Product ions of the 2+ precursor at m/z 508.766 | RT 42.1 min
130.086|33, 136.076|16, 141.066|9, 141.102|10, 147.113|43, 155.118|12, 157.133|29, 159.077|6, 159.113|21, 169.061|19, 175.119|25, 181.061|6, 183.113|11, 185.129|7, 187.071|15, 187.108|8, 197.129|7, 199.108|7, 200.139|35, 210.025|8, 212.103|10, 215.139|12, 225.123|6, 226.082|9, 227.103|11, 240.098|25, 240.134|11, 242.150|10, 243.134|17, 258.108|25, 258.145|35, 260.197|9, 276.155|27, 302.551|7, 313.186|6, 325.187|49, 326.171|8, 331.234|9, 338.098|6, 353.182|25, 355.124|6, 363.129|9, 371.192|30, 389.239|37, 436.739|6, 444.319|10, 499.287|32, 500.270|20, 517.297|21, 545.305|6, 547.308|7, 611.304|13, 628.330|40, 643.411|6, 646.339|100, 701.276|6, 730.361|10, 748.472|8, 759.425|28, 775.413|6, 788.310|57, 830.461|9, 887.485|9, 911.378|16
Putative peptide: EGAIEQLEK [very strong]
Elemental formula: C43H73N11O17
Monoisotopic mass: 1015.5186 Da
Bond coverage: 8 of 8
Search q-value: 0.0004
Measured neutral mass: 1015.517 Da
Marked peaks:
130.086|33 [y1-NH3], 136.076|16 [unassigned], 141.066|9 [unassigned], 141.102|10 [unassigned], 147.113|43 [y1], 155.118|12 [unassigned], 157.133|29 [internal AI-CO], 159.077|6 [a2], 159.113|21 [unassigned], 169.061|19 [b2-H2O], 175.119|25 [unassigned], 181.061|6 [unassigned], 183.113|11 [unassigned], 185.129|7 [internal AI], 187.071|15 [b2], 187.108|8 [unassigned], 197.129|7 [unassigned], 199.108|7 [unassigned], 200.139|35 [unassigned], 210.025|8 [unassigned], 212.103|10 [unassigned], 215.139|12 [internal IE-CO], 225.123|6 [internal IE-H2O], 226.082|9 [unassigned], 227.103|11 [unassigned], 240.098|25 [b3-H2O], 240.134|11 [unassigned], 242.150|10 [internal QL], 243.134|17 [internal IE], 258.108|25 [b3], 258.145|35 [y2-H2O], 260.197|9 [unassigned], 276.155|27 [y2], 302.551|7 [unassigned], 313.186|6 [unassigned], 325.187|49 [unassigned], 326.171|8 [unassigned], 331.234|9 [unassigned], 338.098|6 [unassigned], 353.182|25 [b4-H2O], 355.124|6 [unassigned], 363.129|9 [unassigned], 371.192|30 [b4], 389.239|37 [y3], 436.739|6 [unassigned], 444.319|10 [unassigned], 499.287|32 [y4-H2O], 500.270|20 [y4-NH3], 517.297|21 [y4], 545.305|6 [unassigned], 547.308|7 [unassigned], 611.304|13 [unassigned], 628.330|40 [y5-H2O], 643.411|6 [unassigned], 646.339|100 [y5], 701.276|6 [unassigned], 730.361|10 [unassigned], 748.472|8 [unassigned], 759.425|28 [y6], 775.413|6 [unassigned], 788.310|57 [unassigned], 830.461|9 [y7], 887.485|9 [y8], 911.378|16 [unassigned]

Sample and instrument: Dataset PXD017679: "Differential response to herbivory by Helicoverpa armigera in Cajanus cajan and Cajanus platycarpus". Taxon: Cajanus cajan. Conditions of this sample: material: leaf. The digestion used trypsin. The peptides were measured on Q Exactive HF.